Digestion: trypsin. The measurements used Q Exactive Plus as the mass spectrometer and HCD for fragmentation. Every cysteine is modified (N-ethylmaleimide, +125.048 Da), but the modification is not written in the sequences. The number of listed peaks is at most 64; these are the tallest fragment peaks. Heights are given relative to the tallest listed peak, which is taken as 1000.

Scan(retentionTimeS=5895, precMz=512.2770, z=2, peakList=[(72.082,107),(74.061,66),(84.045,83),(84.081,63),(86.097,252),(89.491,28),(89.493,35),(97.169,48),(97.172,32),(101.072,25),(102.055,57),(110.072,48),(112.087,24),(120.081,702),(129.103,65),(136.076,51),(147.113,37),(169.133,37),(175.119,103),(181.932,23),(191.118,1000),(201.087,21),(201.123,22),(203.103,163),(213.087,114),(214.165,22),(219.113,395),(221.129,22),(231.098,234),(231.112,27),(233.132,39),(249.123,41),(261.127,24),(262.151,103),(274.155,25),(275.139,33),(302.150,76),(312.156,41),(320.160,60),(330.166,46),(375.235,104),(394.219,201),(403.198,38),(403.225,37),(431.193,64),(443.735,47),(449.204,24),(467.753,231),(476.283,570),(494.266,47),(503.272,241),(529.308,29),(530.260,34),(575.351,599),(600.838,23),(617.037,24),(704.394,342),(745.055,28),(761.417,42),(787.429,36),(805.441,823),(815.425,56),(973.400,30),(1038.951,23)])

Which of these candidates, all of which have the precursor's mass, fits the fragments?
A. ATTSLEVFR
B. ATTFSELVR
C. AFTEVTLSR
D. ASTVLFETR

Choose C, AFTEVTLSR. For the b and y ions, the match counts are 1 for A, 1 for B, 11 for C and 1 for D.

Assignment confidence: secure
Marked peaks: 72.082 V immonium; 74.061 T immonium; 84.045 E-H2O immonium; 86.097 L/I immonium; 102.055 E immonium; 112.087 R-NH3 immonium; 120.081 F immonium; 175.119 y1+; 191.118 a2+; 201.123 internal VT; 203.103 internal TE-CO; 213.087 internal TE-H2O; 219.113 b2+; 221.129 internal FT-CO; 231.098 internal TE; 231.112 internal FT-H2O; 249.123 internal FT; 262.151 y2+; 302.150 b3-H2O+; 312.156 internal TEV-H2O; 320.160 b3+; 330.166 internal TEV; 375.235 y3+; 394.219 y7-H2O++; 403.225 y7++; 431.193 b4-H2O+; 449.204 b4+; 467.753 y8-H2O++; 476.283 y4+; 503.272 precursor-H2O++; 530.260 b5-H2O+; 575.351 y5+; 704.394 y6+; 787.429 y7-H2O+; 805.441 y7+